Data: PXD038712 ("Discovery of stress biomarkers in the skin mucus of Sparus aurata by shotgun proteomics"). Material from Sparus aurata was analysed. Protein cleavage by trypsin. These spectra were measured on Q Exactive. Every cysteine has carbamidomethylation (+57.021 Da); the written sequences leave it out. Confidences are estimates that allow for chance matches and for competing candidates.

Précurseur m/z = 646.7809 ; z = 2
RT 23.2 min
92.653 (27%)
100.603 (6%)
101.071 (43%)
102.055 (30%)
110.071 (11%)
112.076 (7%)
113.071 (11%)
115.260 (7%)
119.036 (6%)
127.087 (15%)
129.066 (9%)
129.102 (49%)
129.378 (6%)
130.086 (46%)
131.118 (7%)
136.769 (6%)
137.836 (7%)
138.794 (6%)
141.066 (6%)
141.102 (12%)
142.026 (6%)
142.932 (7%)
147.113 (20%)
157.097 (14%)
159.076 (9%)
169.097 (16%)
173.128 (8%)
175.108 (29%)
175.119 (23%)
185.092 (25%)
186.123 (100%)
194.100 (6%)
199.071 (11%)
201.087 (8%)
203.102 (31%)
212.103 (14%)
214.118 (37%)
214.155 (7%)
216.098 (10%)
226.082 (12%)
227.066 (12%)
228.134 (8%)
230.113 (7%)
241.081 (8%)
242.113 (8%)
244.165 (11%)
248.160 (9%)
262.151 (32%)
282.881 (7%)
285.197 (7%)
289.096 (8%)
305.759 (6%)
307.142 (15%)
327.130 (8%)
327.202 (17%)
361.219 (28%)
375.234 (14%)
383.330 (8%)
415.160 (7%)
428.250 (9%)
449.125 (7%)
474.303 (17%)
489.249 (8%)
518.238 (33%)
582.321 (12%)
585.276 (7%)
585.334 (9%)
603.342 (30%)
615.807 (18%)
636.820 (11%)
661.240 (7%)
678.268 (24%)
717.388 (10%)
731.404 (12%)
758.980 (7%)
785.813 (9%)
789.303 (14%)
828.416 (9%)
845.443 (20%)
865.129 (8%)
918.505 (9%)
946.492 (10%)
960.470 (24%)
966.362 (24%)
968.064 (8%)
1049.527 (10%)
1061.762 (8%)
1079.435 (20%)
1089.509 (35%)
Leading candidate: NVLCQCPNCK
Estimated confidence: 0.99
PTMs: only the fixed ones; Monoisotopic mass: 1291.5471 Da; Share of listed intensity explained: 33%; Bonds covered: 6 of 9; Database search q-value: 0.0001; Source protein: Uncharacterized protein (A0A671WVL5); Species: Sparus aurata; Neutral mass: 1291.547 Da
Peak labels:
101.071 imm Q
129.102 y1-H2O
130.086 y1-NH3
147.113 y1
186.123 a2
214.118 b2
307.142 y2
327.202 b3
449.125 int. CQC
518.238 y4
661.240 y5-NH3
678.268 y5
789.303 y6-NH3
966.362 y7
1079.435 y8